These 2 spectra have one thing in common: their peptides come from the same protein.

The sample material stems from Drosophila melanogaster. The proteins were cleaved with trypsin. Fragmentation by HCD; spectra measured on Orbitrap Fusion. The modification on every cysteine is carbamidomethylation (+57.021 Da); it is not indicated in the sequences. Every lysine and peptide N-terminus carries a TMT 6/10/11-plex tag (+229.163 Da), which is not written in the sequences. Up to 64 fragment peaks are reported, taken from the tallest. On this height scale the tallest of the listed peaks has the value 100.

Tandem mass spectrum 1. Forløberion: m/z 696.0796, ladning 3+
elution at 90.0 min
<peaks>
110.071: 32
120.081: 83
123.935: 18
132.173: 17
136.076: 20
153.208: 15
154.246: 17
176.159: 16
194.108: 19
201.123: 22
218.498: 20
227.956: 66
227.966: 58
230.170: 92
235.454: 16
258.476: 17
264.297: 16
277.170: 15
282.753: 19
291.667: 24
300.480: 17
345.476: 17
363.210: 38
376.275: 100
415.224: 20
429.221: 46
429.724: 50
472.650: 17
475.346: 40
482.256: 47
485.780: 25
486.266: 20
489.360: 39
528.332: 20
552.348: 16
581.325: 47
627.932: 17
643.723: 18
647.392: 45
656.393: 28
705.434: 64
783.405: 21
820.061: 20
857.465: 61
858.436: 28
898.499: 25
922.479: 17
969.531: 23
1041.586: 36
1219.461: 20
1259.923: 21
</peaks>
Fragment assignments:
230.170  whole tag
376.275  y1
489.360  y2
528.332  b3
656.393  b4
705.434  y4
857.465  b6
1041.586  b8
Interpretation: LANQSNIAQVLSELK - 99%

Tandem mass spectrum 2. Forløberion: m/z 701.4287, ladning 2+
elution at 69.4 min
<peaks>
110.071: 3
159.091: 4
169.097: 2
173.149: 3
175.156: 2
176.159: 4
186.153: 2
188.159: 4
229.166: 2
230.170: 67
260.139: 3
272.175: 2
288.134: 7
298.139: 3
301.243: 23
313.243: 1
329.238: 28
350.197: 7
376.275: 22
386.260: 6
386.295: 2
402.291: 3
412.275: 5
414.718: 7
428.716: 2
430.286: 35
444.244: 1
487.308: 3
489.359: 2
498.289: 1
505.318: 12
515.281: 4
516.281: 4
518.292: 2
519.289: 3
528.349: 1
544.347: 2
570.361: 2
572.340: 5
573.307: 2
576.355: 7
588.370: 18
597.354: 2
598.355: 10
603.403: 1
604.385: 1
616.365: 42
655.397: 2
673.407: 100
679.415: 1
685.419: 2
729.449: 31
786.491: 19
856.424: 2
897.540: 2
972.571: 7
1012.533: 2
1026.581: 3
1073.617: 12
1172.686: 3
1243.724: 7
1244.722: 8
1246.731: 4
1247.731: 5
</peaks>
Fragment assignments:
159.091  imm(W)
169.097  internal-PA
230.170  whole tag
260.139  internal-TW-CO
288.134  internal-TW
298.139  internal-PAE
301.243  a1
329.238  b1
376.275  y1
402.291  a2
412.275  b2-H2O
430.286  b2
487.308  y2-H2O
505.318  y2
576.355  y3
588.370  a3
598.355  b3-H2O
616.365  b3
655.397  y4-H2O
673.407  y4
729.449  b4
786.491  y5
897.540  b6
972.571  y6
1026.581  b7
1073.617  y7
Interpretation: VTWLPAEK - 99%

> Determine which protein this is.
AP complex subunit beta (AP-1-2beta, Q24253).

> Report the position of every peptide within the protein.
LANQSNIAQVLSELK (346-360), VTWLPAEK (696-703).

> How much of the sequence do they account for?
Sequence coverage: 23/921 residues, 2%.